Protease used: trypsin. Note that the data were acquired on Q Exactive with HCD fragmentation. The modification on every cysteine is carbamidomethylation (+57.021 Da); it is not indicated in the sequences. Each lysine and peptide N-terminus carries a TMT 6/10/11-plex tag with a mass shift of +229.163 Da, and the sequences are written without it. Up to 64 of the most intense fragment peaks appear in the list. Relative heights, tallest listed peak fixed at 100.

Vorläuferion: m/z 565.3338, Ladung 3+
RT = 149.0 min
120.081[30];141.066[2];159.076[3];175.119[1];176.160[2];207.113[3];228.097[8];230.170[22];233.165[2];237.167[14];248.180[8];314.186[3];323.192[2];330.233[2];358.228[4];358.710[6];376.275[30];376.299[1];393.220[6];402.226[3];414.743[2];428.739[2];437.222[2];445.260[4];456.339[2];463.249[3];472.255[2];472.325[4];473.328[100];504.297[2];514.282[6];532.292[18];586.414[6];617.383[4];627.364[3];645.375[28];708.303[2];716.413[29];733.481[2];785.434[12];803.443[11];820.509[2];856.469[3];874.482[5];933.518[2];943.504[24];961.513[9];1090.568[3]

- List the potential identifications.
  QSSLASASFLPK
Certainty: firm, 99%

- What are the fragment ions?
  376.275,y1
473.328,y2
237.167,y2++
586.414,y3
733.481,y4
820.509,y5
358.228,b1
445.260,b2
532.292,b3
645.375,b4
716.413,b5
803.443,b6
874.482,b7
961.513,b8
514.282,b3-H2O
627.364,b4-H2O
785.434,b6-H2O
856.469,b7-H2O
943.504,b8-H2O
1090.568,b9-H2O
330.233,a1
504.297,a3
617.383,a4
933.518,a8
141.066,internal-AS-H2O
159.076,internal-AS
120.081,immonium F
230.170,whole tag

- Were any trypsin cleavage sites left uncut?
  The peptide contains none.

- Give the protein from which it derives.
  WD repeat domain phosphoinositide-interacting protein 3 (WDR45B, Q5MNZ6), residues 267 to 278.